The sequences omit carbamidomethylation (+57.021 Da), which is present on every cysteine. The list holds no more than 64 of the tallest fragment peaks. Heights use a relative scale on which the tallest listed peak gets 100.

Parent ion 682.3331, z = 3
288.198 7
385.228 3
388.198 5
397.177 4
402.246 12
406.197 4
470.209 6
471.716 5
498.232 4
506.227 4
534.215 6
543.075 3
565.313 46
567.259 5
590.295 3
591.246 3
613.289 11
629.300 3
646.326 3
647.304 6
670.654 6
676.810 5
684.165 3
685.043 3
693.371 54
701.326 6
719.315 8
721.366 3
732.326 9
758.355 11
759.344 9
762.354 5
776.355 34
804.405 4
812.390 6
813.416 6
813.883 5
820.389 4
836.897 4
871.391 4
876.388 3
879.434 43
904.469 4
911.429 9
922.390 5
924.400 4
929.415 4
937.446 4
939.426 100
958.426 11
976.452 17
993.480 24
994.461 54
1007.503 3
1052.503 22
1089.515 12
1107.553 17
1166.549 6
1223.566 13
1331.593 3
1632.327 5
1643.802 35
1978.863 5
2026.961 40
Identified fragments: [(939.426, "b8"), (693.371, "y5"), (565.313, "y4"), (879.434, "y7"), (776.355, "b7"), (993.480, "y8"), (1052.503, "b9"), (976.452, "y8-NH3"), (1223.566, "b11"), (402.246, "y3"), (1089.515, "y9-NH3"), (758.355, "b7-H2O"), (911.429, "a8"), (759.344, "b7-NH3"), (732.326, "b13-NH3²⁺"), (288.198, "y2"), (1166.549, "b10"), (701.326, "b6-H2O"), (647.304, "PDTGYL internal"), (470.209, "b8²⁺"), (922.390, "b8-NH3"), (676.810, "b12²⁺"), (388.198, "b3-H2O"), (804.405, "y6-H2O"), (820.389, "y14²⁺")]
Proposed sequence: KYNPDTGYLNGEQYNIR - 99%
Formula: C90H133N25O30
Bond coverage: 10 of 16
Protein: TonB-dependent Receptor Plug Domain (SAMN05444388_10978, A0A1M5S0F2)
Residues: 345-361
Species: Flavobacterium johnsoniae
Peptide ends: one end was not made by the enzyme
Order taken from the database: K1-N3, P4-G7, I16-R17

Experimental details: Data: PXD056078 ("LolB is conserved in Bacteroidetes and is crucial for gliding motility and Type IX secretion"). Sample from Flavobacterium johnsoniae. Peptides were generated by digestion with trypsin. Instrument of acquisition: timsTOF Pro.